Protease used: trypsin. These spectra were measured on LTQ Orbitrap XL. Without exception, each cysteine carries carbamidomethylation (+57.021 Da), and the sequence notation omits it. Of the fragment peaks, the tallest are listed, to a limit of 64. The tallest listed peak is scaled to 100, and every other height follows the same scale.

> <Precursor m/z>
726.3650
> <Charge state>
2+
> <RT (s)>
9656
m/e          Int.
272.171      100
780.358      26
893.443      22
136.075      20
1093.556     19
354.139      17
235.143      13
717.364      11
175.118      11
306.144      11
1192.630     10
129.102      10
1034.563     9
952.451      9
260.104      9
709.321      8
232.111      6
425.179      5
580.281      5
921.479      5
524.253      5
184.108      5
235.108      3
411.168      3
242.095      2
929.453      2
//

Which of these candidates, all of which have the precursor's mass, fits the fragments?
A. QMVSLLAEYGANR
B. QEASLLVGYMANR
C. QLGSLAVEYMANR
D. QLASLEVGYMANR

A, which is QMVSLLAEYGANR. Matches among the b and y ions: 8 for A, 1 for B, 1 for C and 1 for D.

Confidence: fairly confident, 90%
Labelled peaks: y_7 780.358, y_8 893.443, Imm-Y 136.075, y_10 1093.556, prec-H2O^2 717.364, y_1 175.118, y_11 1192.630, b_2 260.104, y_6 709.321, a_2 232.111, y_5 580.281, b_2-H2O 242.095